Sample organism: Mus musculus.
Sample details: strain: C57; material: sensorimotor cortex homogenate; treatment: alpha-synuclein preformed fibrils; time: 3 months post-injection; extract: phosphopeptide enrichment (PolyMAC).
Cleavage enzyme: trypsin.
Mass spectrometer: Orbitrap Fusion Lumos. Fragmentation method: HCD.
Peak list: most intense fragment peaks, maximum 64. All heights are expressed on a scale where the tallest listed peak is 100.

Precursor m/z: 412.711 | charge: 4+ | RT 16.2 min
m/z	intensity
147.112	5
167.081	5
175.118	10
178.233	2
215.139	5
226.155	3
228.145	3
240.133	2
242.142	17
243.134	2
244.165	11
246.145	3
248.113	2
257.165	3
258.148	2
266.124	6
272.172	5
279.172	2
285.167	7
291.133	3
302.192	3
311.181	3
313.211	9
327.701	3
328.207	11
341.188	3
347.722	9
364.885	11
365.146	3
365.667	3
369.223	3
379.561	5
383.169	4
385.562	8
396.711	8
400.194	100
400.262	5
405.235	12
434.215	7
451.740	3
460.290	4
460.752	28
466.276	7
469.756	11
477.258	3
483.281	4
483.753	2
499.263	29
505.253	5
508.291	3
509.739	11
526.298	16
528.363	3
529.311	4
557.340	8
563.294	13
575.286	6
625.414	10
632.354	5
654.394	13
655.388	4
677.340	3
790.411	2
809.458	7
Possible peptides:
- RAGDVLEDS(ph)PKRPK, 99%
PTMs: phosphorylation on S9 | Calculated monoisotopic mass: 1646.8141 Da | Share of listed intensity explained: 54% | Cleavages seen: 10 of 13 | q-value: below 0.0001 | From protein: Hepatoma-derived growth factor (Hdgf, P51859) | Measured neutral mass: 1646.815 Da
Annotation: 147.11 -> y1+, 244.17 -> y2+, 400.26 -> y3+, 528.36 -> y4+, 625.41 -> y5+, 313.21 -> y5++, 396.71 -> y6++, 575.29 -> y9++, 228.15 -> b2+, 285.17 -> b3+, 400.19 -> b4+, 499.26 -> b5+, 226.16 -> y2-H2O+, 347.72 -> y6-H3PO4++, 809.46 -> y7-H3PO4+, 405.24 -> y7-H3PO4++, 469.76 -> y8-H3PO4++, 509.74 -> y8-H2O++, 526.30 -> y9-H3PO4++, 383.17 -> b4-NH3+, 215.14 -> int LE-CO, 243.13 -> int LE